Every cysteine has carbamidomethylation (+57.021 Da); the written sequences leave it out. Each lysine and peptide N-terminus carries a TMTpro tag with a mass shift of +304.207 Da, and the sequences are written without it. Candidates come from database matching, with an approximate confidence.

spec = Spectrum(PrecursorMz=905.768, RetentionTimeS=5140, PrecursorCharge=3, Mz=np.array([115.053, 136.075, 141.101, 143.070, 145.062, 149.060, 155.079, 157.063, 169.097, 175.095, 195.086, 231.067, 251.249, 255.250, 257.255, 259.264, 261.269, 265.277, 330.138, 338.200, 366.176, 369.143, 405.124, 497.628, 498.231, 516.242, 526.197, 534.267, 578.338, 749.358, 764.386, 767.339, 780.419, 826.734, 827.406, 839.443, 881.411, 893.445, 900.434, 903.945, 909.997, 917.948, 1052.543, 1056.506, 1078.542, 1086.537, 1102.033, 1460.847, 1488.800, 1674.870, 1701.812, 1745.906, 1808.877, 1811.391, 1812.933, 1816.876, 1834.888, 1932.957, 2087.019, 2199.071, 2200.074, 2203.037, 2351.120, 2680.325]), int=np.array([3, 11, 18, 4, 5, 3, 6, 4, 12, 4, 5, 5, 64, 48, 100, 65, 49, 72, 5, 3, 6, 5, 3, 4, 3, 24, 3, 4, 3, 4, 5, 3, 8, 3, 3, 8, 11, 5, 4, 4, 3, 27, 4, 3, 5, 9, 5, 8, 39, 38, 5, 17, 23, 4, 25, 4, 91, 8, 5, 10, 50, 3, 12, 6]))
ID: AAMGEEYKADCPPGNPAAGSN
Estimated confidence: 90%
Share of listed intensity explained: 35%
Bond coverage: 9 of 20
Measured neutral mass: 2714.282 Da
Peptide ends: one end was not made by the enzyme
Peaks accounted for: 136.075 Y immonium | 330.138 y4-H2O | 366.176 internal-PPGN | 498.231 y6-H2O | 516.242 y6 | 534.267 internal-PPGNPA | 578.338 b3 | 764.386 b5 | 767.339 y9-NH3 | 780.419 b9²⁺ | 881.411 y10 | 893.445 b6 | 917.948 b11²⁺ | 1056.506 b7 | 1488.800 b8 | 1674.870 b10 | 1816.876 b11-H2O | 1834.888 b11 | 2200.074 b15 | 2351.120 b17-NH3

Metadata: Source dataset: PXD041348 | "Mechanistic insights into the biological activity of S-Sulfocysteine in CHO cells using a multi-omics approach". Sample origin: Cricetulus griseus. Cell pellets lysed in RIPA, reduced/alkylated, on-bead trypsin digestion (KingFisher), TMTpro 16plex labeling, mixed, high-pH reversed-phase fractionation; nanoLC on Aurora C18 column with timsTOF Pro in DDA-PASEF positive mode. Recorded for this sample: run type: fraction series; strain: CHO-K1 GS; material: cells; extract: tryptic peptides, high pH reversed-phase fraction; fraction: fraction 2. Digest: trypsin. Data were collected on timsTOF Pro.